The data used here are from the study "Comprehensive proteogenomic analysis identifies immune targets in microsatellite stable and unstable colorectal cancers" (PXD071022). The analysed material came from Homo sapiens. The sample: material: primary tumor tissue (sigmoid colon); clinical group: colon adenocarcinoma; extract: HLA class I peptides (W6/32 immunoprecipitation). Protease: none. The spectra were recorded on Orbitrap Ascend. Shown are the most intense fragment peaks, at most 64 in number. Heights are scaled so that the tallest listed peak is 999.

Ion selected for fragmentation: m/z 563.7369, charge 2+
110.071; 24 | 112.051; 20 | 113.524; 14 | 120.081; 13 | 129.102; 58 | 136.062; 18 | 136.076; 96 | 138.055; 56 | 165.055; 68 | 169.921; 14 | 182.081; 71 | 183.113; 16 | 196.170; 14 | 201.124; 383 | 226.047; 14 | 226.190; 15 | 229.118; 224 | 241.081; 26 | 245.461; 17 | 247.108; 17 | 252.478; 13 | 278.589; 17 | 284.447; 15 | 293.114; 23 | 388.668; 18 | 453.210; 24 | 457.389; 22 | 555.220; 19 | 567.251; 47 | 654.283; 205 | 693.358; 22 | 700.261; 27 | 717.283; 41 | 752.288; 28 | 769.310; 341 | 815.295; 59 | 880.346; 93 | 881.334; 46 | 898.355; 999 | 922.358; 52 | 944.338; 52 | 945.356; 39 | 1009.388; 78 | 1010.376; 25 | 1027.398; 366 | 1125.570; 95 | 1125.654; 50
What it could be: {"VEEDSNRDY": "99%"}
Molecular formula: C45H67N13O21; Calculated mass: 1125.4574 Da; Mass error: +1.6 ppm; Cleavages seen: 7 of 8; Protein: Protein phosphatase 1 regulatory subunit 12B (PPP1R12B, O60237); Organism: Homo sapiens; Order not shown by the fragments: R7-D8
Annotation: 182.081 = y(1) | 453.210 = y(3) | 567.251 = y(4) | 654.283 = y(5) | 769.310 = y(6) | 898.355 = y(7) | 1027.398 = y(8) | 229.118 = b(2) | 752.288 = y(6)-NH3 | 880.346 = y(7)-H2O | 881.334 = y(7)-NH3 | 1009.388 = y(8)-H2O | 1010.376 = y(8)-NH3 | 201.124 = a(2) | 555.220 = p-NH3(2+) | 136.076 = Imm-Y